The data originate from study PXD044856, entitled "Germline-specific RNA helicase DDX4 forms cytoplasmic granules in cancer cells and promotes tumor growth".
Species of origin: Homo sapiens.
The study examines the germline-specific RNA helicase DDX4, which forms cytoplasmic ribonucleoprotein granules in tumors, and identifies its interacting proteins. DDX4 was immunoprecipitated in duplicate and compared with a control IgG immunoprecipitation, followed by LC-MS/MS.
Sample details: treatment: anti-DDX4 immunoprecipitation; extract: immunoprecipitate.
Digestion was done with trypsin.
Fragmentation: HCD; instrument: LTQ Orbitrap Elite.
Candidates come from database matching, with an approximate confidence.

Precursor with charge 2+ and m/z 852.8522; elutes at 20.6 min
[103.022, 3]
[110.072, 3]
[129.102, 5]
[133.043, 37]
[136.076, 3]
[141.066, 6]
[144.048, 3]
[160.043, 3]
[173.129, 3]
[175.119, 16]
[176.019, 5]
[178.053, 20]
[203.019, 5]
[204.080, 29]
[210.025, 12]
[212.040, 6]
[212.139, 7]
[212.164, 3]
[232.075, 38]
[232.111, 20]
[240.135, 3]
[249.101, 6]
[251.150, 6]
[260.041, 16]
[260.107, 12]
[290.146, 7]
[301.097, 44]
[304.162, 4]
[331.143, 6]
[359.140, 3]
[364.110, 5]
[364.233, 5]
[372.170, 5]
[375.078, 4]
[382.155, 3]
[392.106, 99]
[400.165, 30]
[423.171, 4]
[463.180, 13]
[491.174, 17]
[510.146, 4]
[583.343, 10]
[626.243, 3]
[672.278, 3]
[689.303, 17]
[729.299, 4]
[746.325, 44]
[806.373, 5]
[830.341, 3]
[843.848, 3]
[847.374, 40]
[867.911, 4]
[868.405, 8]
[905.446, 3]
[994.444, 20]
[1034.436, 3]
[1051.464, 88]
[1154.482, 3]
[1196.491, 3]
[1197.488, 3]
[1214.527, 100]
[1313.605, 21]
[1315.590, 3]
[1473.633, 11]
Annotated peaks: 133.04 is a1, 136.08 is Imm-Y, 175.12 is y1, 204.08 is a2, 232.08 is b2, 232.11 is internal C(+57.02)V-CO, 260.11 is internal C(+57.02)V, 304.16 is y2, 331.14 is internal AC(+57.02)V, 364.11 is a3, 392.11 is b3, 423.17 is internal C(+57.02)VY, 463.18 is a4, 491.17 is b4, 672.28 is y5-NH3, 689.30 is y5, 729.30 is y6-NH3, 746.33 is y6, 830.34 is y7-NH3, 843.85 is p-H2O 2+, 847.37 is y7, 994.44 is y8, 1034.44 is y9-NH3, 1051.46 is y9, 1214.53 is y10, 1313.61 is y11, 1473.63 is y12
Proposed peptides:
#1 C(+57.02)AC(+57.02)VYGFTGPQC(+57.02)ER (prob. 0.99)
Modified residues: carbamidomethylation on C1, carbamidomethylation on C3 and carbamidomethylation on C12
Precursor error: +2.6 ppm
Explained intensity: 71%
Bonds covered: 10 of 13
Neutral mass: 1703.690 Da